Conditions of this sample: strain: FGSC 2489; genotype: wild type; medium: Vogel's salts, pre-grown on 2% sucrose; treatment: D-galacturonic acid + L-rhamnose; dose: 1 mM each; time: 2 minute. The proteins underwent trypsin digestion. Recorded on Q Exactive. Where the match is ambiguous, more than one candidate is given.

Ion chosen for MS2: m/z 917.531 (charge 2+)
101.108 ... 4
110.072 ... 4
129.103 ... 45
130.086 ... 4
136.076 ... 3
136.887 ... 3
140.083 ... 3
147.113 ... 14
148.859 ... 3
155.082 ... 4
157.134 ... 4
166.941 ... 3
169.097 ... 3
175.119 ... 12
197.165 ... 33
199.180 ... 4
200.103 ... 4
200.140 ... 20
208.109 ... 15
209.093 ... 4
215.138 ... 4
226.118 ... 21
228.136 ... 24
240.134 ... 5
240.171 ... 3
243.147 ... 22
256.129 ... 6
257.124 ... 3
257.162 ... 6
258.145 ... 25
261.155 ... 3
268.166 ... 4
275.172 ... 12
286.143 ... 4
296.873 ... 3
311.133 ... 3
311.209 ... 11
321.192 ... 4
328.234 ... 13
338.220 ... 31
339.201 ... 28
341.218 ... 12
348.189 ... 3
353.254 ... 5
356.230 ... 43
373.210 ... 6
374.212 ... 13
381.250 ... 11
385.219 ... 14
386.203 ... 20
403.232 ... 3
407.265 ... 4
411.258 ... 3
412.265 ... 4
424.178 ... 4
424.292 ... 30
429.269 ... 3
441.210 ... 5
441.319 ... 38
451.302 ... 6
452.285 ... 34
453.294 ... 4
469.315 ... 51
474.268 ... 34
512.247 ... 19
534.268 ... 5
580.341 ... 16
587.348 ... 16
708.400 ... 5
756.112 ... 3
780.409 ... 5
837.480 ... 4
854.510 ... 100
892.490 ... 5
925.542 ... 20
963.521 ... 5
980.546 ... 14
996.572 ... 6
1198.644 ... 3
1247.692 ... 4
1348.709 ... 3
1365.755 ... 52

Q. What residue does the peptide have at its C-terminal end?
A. K, lysine.

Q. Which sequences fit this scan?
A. KNILPASNAAPGLIAQQK
Est. probability: 0.99

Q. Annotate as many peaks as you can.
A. y1 at 147.113; y2 at 275.172; y3 at 403.232; y4 at 474.268; y5 at 587.348; y8 at 854.510; y9 at 925.542; y10 at 996.572; y14 at 1365.755; b2 at 243.147; b3 at 356.230; b4 at 469.315; b10 at 980.546; b13 at 1247.692; y1-H2O at 129.103; y1-NH3 at 130.086; y2-H2O at 257.162; y2-NH3 at 258.145; y3-H2O at 385.219; y3-NH3 at 386.203; y8-NH3 at 837.480; y14-NH3 at 1348.709; b2-NH3 at 226.118; b3-H2O at 338.220; b3-NH3 at 339.201; b4-H2O at 451.302; b4-NH3 at 452.285; b9-NH3 at 892.490; b10-NH3 at 963.521; a1 at 101.108; a3 at 328.234; a4 at 441.319; internal PG at 155.082; internal PA at 169.097; internal AQ at 200.103; internal NI-CO at 200.140; internal NI at 228.136; internal AAP at 240.134; internal PAS at 256.129; internal QQ at 257.124; internal PGL at 268.166; internal NIL at 341.218; internal PGLI at 381.250; internal PASNA at 441.210; internal PASNAA at 512.247

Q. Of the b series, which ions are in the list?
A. b2, b3, b4, b10 and b13.

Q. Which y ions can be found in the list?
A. y1, y2, y3, y4, y5, y8, y9, y10 and y14.

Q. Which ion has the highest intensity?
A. The ion observed at m/z 854.510 is y8. It represents the last 8 residues (PGLIAQQK), charge 1+.